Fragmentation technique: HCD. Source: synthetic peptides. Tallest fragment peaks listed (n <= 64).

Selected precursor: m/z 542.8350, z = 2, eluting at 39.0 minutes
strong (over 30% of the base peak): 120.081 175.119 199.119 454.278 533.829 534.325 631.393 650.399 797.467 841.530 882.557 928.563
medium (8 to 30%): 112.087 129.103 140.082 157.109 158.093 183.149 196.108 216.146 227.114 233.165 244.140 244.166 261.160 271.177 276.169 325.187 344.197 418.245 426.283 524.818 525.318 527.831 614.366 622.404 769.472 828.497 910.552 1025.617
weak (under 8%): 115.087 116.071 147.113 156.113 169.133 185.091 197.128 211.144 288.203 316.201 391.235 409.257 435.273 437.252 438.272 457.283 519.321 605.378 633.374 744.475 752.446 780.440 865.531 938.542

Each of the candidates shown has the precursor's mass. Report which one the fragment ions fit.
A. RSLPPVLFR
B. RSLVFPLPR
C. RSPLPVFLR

RSPLPVFLR, choice C.

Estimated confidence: 0.99
Identified fragments:
imm. R-NH3 112.087
imm. F 120.081
y1-H2O 157.109
y1-NH3 158.093
internal PV-CO 169.133
y1 175.119
internal PL-CO 183.149
internal SP 185.091
internal PV 197.128
internal PL 211.144
a2 216.146
b2-NH3 227.114
internal FL-CO 233.165
b2 244.140
internal FL 261.160
y2-NH3 271.177
b5++ 276.169
y2 288.203
y5++ 316.201
internal PVF 344.197
y3-NH3 418.245
a4 426.283
y3 435.273
b4-NH3 437.252
b4 454.278
internal LPVF 457.283
precursor-H2O++ 533.829
precursor-NH3++ 534.325
y5-NH3 614.366
a6 622.404
y5 631.393
b6-NH3 633.374
b6 650.399
y6 744.475
a7 769.472
b7-NH3 780.440
b7 797.467
y7 841.530
a8 882.557
b8 910.552
y8 928.563